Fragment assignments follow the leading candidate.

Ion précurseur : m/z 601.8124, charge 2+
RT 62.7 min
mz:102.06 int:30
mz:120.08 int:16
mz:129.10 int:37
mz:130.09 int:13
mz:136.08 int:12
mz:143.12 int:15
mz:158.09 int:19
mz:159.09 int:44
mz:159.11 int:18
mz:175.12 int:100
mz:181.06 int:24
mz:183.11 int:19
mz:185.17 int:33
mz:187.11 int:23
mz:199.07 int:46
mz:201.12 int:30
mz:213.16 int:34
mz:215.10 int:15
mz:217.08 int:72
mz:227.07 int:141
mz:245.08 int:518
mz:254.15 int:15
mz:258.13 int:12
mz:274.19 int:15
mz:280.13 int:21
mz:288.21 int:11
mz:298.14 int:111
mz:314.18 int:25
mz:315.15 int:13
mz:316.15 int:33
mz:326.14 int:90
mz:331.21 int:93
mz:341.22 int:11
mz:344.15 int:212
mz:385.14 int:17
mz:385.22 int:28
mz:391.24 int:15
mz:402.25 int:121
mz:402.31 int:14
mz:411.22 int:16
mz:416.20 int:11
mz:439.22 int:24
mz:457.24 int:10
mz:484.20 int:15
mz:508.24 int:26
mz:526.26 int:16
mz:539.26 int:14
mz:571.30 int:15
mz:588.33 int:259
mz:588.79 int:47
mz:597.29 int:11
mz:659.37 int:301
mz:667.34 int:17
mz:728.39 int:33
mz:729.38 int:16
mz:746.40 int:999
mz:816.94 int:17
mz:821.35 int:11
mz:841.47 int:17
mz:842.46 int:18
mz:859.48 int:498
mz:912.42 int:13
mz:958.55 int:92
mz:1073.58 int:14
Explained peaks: [(102.06, "a1"), (158.09, "y1-NH3"), (159.09, "W immonium"), (175.12, "y1"), (183.11, "LS-H2O internal"), (185.17, "VL-CO internal"), (187.11, "DV-CO internal"), (201.12, "LS internal"), (213.16, "VL internal"), (215.10, "DV internal"), (217.08, "a2"), (227.07, "b2-H2O"), (245.08, "b2"), (258.13, "AW internal"), (274.19, "y2"), (314.18, "y3-NH3"), (315.15, "WAG internal"), (316.15, "a3"), (326.14, "b3-H2O"), (331.21, "y3"), (344.15, "b3"), (385.22, "y4-NH3"), (402.25, "y4"), (439.22, "b4-H2O"), (526.26, "b5-H2O"), (571.30, "y5-NH3"), (588.33, "y5"), (597.29, "b6-H2O"), (659.37, "y6"), (728.39, "y7-H2O"), (729.38, "y7-NH3"), (746.40, "y7"), (841.47, "y8-H2O"), (842.46, "y8-NH3"), (859.48, "y8"), (958.55, "y9"), (1073.58, "y10")]
Leading candidate: EDVLSAWAGVR
Estimated confidence: 0.99
Precursor error: +0.9 ppm
Cleavages seen: 10 of 10
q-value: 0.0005
Taxon: Saccharomyces cerevisiae
Neutral mass: 1201.610 Da
Residues whose order the peaks leave open: none

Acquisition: The sample was obtained from Saccharomyces cerevisiae. Proteolysis was carried out with trypsin.